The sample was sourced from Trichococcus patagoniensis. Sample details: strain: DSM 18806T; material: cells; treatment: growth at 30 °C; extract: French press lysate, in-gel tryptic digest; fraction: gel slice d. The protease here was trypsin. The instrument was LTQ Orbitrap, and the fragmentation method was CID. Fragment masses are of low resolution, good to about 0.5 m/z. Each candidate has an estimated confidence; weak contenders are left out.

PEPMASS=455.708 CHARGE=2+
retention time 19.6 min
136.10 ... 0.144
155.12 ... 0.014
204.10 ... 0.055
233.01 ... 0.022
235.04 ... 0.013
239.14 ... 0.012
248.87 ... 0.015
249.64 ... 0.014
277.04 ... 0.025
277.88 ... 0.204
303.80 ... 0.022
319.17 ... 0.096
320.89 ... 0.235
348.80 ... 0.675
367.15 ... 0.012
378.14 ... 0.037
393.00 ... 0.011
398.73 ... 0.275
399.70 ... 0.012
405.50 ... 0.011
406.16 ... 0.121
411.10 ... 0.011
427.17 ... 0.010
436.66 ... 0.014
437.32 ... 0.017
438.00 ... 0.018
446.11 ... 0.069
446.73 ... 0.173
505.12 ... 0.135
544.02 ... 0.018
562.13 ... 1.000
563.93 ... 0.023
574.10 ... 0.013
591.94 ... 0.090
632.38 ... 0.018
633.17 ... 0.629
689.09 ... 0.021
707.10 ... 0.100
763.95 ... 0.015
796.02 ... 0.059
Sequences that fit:
1. GGYAGWDGK | 99%
PTMs: none
Formula: C41H55N11O13
Share of listed intensity explained: 86%
Cleavages seen: 6 of 8
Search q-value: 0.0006
Protein match: Rhodanese-related sulfurtransferase (C8U37_10719, A0A2T5ILE6)
Position in protein: 120-128
Residues the ladder does not order: G8-K9
Fragment matches: 136.10 (immonium Y), 204.10 (y2), 277.88 (b3), 319.17 (y3), 348.80 (b4), 378.14 (a5), 398.73 (y7++), 406.16 (b5), 446.73 (precursor-H2O++), 505.12 (y4), 562.13 (y5), 591.94 (b6), 633.17 (y6), 689.09 (b7-H2O), 707.10 (b7), 796.02 (y7)